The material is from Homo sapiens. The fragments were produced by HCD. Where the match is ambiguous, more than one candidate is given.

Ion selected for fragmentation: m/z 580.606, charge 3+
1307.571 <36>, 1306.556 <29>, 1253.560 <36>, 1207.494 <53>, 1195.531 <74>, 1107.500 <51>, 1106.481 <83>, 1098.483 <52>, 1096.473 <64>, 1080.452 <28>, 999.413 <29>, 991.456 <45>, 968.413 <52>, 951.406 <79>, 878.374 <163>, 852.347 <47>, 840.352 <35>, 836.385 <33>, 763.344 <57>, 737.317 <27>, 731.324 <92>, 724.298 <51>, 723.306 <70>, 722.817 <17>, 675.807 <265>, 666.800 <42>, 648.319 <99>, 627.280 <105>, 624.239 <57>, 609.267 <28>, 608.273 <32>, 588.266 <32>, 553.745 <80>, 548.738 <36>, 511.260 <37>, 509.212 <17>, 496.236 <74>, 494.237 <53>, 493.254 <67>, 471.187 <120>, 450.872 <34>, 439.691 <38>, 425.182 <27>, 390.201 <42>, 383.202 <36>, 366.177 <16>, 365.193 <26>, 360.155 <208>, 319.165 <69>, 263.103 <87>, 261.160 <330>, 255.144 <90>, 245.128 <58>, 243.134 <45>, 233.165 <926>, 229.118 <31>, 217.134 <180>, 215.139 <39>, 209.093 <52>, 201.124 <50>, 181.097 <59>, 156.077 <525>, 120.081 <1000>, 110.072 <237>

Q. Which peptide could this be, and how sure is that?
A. FLEPFDIDDHQQVH
Reliability: 99%

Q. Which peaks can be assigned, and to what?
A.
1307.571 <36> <?>, 1306.556 <29> <?>, 1253.560 <36> <y10>, 1207.494 <53> <?>, 1195.531 <74> <?>, 1107.500 <51> <?>, 1106.481 <83> <y9>, 1098.483 <52> <?>, 1096.473 <64> <?>, 1080.452 <28> <?>, 999.413 <29> <?>, 991.456 <45> <y8>, 968.413 <52> <?>, 951.406 <79> <?>, 878.374 <163> <y7>, 852.347 <47> <?>, 840.352 <35> <?>, 836.385 <33> <?>, 763.344 <57> <y6>, 737.317 <27> <?>, 731.324 <92> <y12-H2O++>, 724.298 <51> <?>, 723.306 <70> <?>, 722.817 <17> <?>, 675.807 <265> <y11++>, 666.800 <42> <y11-H2O++>, 648.319 <99> <y5>, 627.280 <105> <y10++>, 624.239 <57> <?>, 609.267 <28> <?>, 608.273 <32> <?>, 588.266 <32> <internal PFDID>, 553.745 <80> <y9++>, 548.738 <36> <?>, 511.260 <37> <y4>, 509.212 <17> <internal DHQQ>, 496.236 <74> <y8++>, 494.237 <53> <y4-NH3>, 493.254 <67> <y4-H2O>, 471.187 <120> <?>, 450.872 <34> <y11+++>, 439.691 <38> <y7++>, 425.182 <27> <?>, 390.201 <42> <b3>, 383.202 <36> <y3>, 366.177 <16> <y3-NH3>, 365.193 <26> <y3-H2O>, 360.155 <208> <internal PFD>, 319.165 <69> <?>, 263.103 <87> <internal FD>, 261.160 <330> <b2>, 255.144 <90> <y2>, 245.128 <58> <internal PF>, 243.134 <45> <internal LE>, 233.165 <926> <a2>, 229.118 <31> <internal DI>, 217.134 <180> <internal PF-CO>, 215.139 <39> <internal LE-CO>, 209.093 <52> <?>, 201.124 <50> <internal DI-CO>, 181.097 <59> <?>, 156.077 <525> <y1>, 120.081 <1000> <imm. F>, 110.072 <237> <imm. H>